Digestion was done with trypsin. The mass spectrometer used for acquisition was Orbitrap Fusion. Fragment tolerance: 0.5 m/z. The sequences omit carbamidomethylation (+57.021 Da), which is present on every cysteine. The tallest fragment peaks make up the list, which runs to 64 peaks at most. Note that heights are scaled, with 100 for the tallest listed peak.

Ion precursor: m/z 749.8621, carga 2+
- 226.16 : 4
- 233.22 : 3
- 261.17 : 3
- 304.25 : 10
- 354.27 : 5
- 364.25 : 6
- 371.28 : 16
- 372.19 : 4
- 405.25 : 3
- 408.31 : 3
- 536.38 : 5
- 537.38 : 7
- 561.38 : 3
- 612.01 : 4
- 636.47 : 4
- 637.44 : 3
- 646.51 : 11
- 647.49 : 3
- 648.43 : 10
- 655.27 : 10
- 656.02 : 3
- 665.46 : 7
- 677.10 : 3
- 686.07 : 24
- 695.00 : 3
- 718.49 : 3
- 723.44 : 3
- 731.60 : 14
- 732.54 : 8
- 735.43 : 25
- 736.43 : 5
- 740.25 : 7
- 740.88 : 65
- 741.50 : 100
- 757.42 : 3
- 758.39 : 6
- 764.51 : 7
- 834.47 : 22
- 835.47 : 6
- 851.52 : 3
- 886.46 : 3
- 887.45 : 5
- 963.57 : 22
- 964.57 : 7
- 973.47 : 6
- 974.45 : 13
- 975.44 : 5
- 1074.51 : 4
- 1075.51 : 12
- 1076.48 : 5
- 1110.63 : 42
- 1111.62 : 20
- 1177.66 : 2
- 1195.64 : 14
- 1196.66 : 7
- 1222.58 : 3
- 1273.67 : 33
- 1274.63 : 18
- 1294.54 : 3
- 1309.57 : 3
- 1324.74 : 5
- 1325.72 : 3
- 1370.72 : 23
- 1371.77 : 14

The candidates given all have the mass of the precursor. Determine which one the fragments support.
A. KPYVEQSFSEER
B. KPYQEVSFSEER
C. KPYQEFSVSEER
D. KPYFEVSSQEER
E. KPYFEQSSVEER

The answer is KPYFEVSSQEER, option D. Match counts for b and y ions: 9 for A, 10 for B, 10 for C, 18 for D and 13 for E.

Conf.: secure
Peaks accounted for: 226.16 is b2+, 304.25 is y2+, 371.28 is b3-H2O+, 536.38 is b4+, 561.38 is y4+, 648.43 is y5+ or b5-NH3+, 665.46 is b5+, 686.07 is y11++, 718.49 is y6-NH3+, 735.43 is y6+, 736.43 is y6+ isotope, 740.88 is p-H2O++, 764.51 is b6+, 834.47 is y7+, 835.47 is y7+ isotope, 851.52 is b7+, 963.57 is y8+, 964.57 is y8+ isotope, 1110.63 is y9+, 1111.62 is y9+ isotope, 1177.66 is b10-H2O+, 1195.64 is b10+, 1196.66 is b10+ isotope, 1273.67 is y10+, 1274.63 is y10+ isotope, 1324.74 is b11+, 1325.72 is b11+ isotope, 1370.72 is y11+, 1371.77 is y11+ isotope